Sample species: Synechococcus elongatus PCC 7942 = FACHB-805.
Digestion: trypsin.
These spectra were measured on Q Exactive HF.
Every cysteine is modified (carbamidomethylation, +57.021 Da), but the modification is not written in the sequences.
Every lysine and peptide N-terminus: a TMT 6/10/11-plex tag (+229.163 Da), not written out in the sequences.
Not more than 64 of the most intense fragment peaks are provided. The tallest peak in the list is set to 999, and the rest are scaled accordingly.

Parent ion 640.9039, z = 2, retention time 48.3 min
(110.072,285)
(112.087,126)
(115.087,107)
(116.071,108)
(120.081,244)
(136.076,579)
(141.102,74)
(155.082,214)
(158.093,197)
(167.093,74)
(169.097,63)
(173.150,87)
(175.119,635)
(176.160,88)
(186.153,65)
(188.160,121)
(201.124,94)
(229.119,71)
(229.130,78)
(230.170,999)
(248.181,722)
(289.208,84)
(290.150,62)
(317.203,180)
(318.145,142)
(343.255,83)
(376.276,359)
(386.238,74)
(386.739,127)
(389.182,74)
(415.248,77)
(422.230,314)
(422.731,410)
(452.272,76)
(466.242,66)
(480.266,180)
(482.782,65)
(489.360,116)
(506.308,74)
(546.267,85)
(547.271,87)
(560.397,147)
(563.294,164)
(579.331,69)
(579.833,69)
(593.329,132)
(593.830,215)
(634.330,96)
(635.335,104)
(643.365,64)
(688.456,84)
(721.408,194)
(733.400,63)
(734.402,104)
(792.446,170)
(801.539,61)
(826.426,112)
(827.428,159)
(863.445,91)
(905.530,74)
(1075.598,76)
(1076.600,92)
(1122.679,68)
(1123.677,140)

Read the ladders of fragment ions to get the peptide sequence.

For the precursor at m/z 640.9039 in charge state 2+, the neutral mass is 1279.793 Da.

y fragments, read from the C-terminus, starting with one water and one proton (19.018):
y1 376.276: +357.258 = K(+229.16)
y2 489.360: +113.084 = L/I
y3 560.397: +71.037 = A
y4 688.456: +128.059 = Q
y5 801.539: +113.083 = L/I
Going from the last y ion to the whole peptide (MH+): 479.26 = a gap that fits S + Y, after taking off the terminal +229.16 (order open)

The b ladder begins at 1.007 (a proton) and is read from the N-terminus:
b1 317.203: +316.196 = S with the terminal +229.16
b2 480.266: +163.063 = Y
b4 721.408: +241.142 = a gap that fits L/I + Q (order open)
b5 792.446: +71.038 = A
b6 905.530: +113.084 = L/I
From the end of the b ladder to the whole peptide (MH+, less water): 357.26 = K(+229.16)

Spectrum assigned to SYLQAIK (calc. 1279.791 Da). Caveat: nothing in these steps tells L from I.

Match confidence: confident, 99%
Identified fragments:
230.17: whole tag
136.08: Imm-Y
376.28: y1+
721.41: b4+
480.27: b2+
317.20: b1+
792.45: b5+
560.40: y3+
489.36: y2+
289.21: a1+
688.46: y4+
452.27: a2+
905.53: b6+
801.54: y5+
Likely co-fragmented peptide: LGRDGDLVEVAPGYAR, charge 3, m/z 639.69; its peaks: y1+ 175.12, y4+ 466.24, y5+ 563.29, y6+ 634.33, y7+ 733.40